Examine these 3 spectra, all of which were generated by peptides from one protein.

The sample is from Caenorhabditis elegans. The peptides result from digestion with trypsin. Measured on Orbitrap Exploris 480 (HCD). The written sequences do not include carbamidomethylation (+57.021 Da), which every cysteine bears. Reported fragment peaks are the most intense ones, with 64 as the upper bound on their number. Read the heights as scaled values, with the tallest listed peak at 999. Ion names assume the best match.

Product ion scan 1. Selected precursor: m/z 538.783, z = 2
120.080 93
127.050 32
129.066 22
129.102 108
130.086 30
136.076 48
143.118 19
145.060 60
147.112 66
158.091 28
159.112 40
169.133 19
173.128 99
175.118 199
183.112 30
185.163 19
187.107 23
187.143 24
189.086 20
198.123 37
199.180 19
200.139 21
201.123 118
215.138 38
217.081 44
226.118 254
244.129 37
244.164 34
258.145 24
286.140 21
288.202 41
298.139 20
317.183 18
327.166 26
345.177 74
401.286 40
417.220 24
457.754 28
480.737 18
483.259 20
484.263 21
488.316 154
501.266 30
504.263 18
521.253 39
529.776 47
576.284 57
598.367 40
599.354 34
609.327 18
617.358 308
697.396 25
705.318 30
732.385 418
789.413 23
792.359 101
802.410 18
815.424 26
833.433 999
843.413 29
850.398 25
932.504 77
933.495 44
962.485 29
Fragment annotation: b2-H2O+ at 127.050, b2+ at 145.060, y1-NH3+ at 158.091, int(SV-CO) at 159.112, int(VT-CO) at 173.128, y1+ at 175.118, int(VT-H2O) at 183.112, int(SV) at 187.107, int(TD-CO) at 189.086, int(VT) at 201.123, int(TD) at 217.081, b3-H2O+ at 226.118, b3+ at 244.129, y2+ at 288.202, a4+ at 317.183, b4-H2O+ at 327.166, b4+ at 345.177, y3+ at 401.286, y7++ at 417.220, y8-H2O++ at 457.754, y4+ at 488.316, y9-H2O++ at 501.266, precursor-H2O++ at 529.776, y5-H2O+ at 599.354, y5+ at 617.358, y6+ at 732.385, y7-H2O+ at 815.424, y7+ at 833.433, y8+ at 932.504
Possible identities:
#1 GSVTDESLIR	0.99

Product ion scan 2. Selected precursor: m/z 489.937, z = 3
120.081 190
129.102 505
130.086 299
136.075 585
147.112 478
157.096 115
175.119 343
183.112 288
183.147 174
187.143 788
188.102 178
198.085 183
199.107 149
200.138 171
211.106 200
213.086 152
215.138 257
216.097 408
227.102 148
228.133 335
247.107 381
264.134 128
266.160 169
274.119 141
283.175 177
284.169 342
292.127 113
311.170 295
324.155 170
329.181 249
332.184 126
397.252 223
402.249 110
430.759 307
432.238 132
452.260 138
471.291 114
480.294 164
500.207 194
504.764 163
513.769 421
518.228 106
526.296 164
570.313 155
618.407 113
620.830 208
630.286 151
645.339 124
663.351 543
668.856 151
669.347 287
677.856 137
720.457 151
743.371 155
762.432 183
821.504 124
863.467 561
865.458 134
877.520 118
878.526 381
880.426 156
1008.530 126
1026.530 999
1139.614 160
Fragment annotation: y1-H2O+ at 129.102, y1-NH3+ at 130.086, Imm-Y at 136.075, y1+ at 147.112, int(TI-CO) at 187.143, int(NT-CO) at 188.102, int(NT-H2O) at 198.085, a2+ at 200.138, b2-NH3+ at 211.106, int(TI) at 215.138, int(NT) at 216.097, b2+ at 228.133, y2-H2O+ at 266.160, y2+ at 284.169, b3-H2O+ at 311.170, b3+ at 329.181, y5++ at 332.184, y3+ at 397.252, y7++ at 432.238, y8-H2O++ at 504.764, y8++ at 513.769, y4+ at 526.296, y9++ at 570.313, y10++ at 620.830, y5-H2O+ at 645.339, y5+ at 663.351, y11-H2O++ at 668.856, y11-NH3++ at 669.347, y11++ at 677.856, y7+ at 863.467, y8-H2O+ at 1008.530, y8+ at 1026.530, y9+ at 1139.614
Possible identities:
#1 INTIYTVHELHK	0.99

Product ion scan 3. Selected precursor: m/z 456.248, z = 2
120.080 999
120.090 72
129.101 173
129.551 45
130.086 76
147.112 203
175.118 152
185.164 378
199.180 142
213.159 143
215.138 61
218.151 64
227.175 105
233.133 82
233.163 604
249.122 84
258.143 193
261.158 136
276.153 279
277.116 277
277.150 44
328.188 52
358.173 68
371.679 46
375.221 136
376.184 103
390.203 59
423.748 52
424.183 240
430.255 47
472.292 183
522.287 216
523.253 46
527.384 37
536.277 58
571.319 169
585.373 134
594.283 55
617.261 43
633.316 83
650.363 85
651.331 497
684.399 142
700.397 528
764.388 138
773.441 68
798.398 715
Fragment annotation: Imm-F at 120.080, y1-H2O+ at 129.101, y1-NH3+ at 130.086, y1+ at 147.112, a2+ at 233.163, int(FE-CO) at 249.122, y2-H2O+ at 258.143, b2+ at 261.158, y2+ at 276.153, int(FE) at 277.116, int(EFV-H2O) at 358.173, y3+ at 375.221, int(EFV) at 376.184, b3+ at 390.203, int(FEF) at 424.183, y4+ at 522.287, int(FEFV) at 523.253, y5-H2O+ at 633.316, y5+ at 651.331, y6+ at 798.398
Possible identities:
#1 IFEFVEK	0.99

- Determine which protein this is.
  Glycolipid transfer protein domain-containing protein (tag-296, A0A3P6NP42).

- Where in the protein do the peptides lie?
  IFEFVEK (66-72), GSVTDESLIR (187-196), INTIYTVHELHK (213-224).

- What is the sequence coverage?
  29 of its 226 residues (13%).